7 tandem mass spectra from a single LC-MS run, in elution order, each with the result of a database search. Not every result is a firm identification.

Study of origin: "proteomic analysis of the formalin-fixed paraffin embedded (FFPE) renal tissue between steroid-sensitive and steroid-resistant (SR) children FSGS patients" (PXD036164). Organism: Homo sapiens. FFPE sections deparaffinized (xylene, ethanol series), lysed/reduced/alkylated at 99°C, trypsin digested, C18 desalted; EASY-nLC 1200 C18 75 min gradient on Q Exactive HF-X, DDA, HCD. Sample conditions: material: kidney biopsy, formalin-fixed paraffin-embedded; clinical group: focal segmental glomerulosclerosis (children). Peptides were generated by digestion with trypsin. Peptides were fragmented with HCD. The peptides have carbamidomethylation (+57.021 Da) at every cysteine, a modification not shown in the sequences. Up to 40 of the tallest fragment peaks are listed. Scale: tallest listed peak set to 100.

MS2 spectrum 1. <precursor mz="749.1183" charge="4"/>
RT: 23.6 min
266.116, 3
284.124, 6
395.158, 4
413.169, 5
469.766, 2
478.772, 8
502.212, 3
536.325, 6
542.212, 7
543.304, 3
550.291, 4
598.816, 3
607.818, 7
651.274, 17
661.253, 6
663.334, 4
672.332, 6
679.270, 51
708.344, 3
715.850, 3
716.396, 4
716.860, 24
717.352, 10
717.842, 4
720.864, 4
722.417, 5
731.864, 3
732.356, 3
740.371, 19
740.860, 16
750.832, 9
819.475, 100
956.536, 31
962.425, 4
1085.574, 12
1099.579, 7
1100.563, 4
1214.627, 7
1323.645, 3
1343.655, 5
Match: unidentified

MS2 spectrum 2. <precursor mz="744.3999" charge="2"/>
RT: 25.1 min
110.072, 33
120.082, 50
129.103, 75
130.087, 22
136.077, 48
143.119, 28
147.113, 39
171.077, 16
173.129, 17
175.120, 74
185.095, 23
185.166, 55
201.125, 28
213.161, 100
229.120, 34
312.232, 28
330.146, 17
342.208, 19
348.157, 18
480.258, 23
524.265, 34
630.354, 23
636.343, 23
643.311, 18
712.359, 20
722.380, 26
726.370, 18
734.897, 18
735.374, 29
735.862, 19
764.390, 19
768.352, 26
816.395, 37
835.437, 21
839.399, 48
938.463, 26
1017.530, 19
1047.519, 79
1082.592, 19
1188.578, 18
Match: VLVEPDAGAGVAVM(diox)K
Match probability: 0.85
From protein: Enoyl-CoA delta isomerase 1, mitochondrial (ECI1, P42126)
Identified fragments: y1-H2O 129.103 | y1-NH3 130.087 | y1 147.113 | a2 185.166 | b2 213.161 | b3 312.232 | y4 480.258 | y11++ 524.265 | y6 636.343 | y8 764.390 | y9 835.437 | y11 1047.519

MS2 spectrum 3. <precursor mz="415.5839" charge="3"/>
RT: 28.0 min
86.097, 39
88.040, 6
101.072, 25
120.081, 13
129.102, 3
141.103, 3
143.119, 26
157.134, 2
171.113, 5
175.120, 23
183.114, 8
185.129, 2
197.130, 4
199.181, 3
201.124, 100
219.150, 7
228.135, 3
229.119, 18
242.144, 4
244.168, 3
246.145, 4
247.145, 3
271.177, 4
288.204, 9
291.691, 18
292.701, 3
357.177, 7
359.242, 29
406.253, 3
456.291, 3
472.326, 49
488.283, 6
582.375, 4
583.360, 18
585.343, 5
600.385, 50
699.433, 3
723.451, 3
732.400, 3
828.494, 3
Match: GIVFEDVK(me)VPK
Match probability: 0.40
Alternatives: SGRSRVLEALR selected as M+1 (prob. 0.25); GIVFED(me)VKVPK (prob. 0.10)
Identified fragments under the best match: imm L/I 86.097 | imm D 88.040 | imm F 120.081 | y1-H2O 129.102 | a2 143.119 | b2 171.113 | y2 244.168 | y8++ 488.283 | y10-H2O++ 585.343 | y6 699.433 | y7 828.494

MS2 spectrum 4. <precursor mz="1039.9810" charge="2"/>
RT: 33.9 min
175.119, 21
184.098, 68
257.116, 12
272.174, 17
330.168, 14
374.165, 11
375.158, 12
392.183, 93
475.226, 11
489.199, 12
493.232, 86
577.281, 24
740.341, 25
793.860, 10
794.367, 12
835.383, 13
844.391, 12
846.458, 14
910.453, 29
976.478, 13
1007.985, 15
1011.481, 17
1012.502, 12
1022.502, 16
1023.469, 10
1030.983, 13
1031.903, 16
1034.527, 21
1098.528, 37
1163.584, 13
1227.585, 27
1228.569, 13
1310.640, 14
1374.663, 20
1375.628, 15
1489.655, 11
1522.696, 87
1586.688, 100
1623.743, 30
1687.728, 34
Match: YK(succ)TPDFESTGLYSAM(ox)PR
Match probability: 0.90
From protein: Glycine amidinotransferase, mitochondrial (GATM, P50440)
Identified fragments: y1 175.119 | y2 272.174 | internal K(succ)T 330.168 | b2-H2O 374.165 | b2-NH3 375.158 | b2 392.183 | b3-H2O 475.226 | internal PDFE 489.199 | b3 493.232 | y5 577.281 | y6 740.341 | y14++ 793.860 | y14++ isotope 794.367 | y15-H2O++ 835.383 | y15++ 844.391 | y8 910.453 | y9 1011.481 | p-H2O++ 1030.983 | y10-CH4SO 1034.527 | y10 1098.528 | y11 1227.585 | y12-CH4SO 1310.640 | y13 1489.655 | y14 1586.688

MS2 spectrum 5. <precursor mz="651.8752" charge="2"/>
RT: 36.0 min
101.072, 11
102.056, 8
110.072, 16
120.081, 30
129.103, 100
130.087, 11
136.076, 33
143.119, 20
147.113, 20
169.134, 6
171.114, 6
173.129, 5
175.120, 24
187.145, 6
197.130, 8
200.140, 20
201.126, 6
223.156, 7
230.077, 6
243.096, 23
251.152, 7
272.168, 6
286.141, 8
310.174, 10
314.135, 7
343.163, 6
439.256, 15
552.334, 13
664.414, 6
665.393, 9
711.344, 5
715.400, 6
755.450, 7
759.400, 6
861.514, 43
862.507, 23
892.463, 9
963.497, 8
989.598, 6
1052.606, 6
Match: (fo)-DVAKPVIELYK
Match probability: 0.80
Identified fragments: imm E 102.056 | y1-H2O 129.103 | y1-NH3 130.087 | imm Y 136.076 | y1 147.113 | b2 243.096 | a3 286.141 | y2 310.174 | b3 314.135 | internal PVIE 439.256 | y5 665.393 | internal PVIELY 715.400 | y7 861.514 | y8 989.598

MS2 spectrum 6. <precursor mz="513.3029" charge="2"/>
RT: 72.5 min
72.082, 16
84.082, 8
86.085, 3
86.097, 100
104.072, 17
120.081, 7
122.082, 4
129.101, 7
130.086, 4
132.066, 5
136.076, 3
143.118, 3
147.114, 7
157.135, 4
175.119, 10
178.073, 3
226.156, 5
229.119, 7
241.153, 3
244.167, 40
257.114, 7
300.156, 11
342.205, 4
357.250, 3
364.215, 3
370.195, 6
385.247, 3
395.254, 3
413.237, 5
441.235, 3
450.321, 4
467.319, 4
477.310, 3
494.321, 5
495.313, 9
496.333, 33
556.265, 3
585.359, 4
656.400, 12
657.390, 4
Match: (fo)-DILADLIPK
Match probability: 0.85
From protein: Citrate synthase, mitochondrial (CS, O75390)
Identified fragments: imm K-NH3 84.082 | imm L/I 86.097 | y1-H2O 129.101 | y1-NH3 130.086 | y1 147.114 | y2-H2O 226.156 | a2 229.119 | y2 244.167 | b2 257.114 | internal LAD 300.156 | a3 342.205 | y3 357.250 | b3 370.195 | y7++ 385.247 | b4 441.235 | b5 556.265 | y5 585.359 | y6 656.400

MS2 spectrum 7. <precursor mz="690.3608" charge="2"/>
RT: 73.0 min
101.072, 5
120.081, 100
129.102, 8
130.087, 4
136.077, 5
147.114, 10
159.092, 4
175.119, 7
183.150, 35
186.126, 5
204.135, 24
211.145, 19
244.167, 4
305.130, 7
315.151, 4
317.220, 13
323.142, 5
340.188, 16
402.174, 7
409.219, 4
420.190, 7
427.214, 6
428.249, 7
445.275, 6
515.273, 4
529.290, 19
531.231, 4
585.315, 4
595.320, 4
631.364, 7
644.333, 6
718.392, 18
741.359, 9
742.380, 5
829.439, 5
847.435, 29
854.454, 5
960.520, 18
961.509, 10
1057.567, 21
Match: (fo)-FFPLESWQIGK
Match probability: 0.80
Identified fragments: imm Q 101.072 | imm F 120.081 | y1-H2O 129.102 | y1-NH3 130.087 | y1 147.114 | imm W 159.092 | internal PL-CO 183.150 | y2-H2O 186.126 | y2 204.135 | internal PL 211.145 | b2-H2O 305.130 | y3 317.220 | b2 323.142 | internal PLE 340.188 | b3 420.190 | y4-NH3 428.249 | y4 445.275 | b4-H2O 515.273 | y9++ 529.290 | y5 631.364 | y6 718.392 | internal PLESWQ 741.359 | y7 847.435 | y8 960.520 | y9 1057.567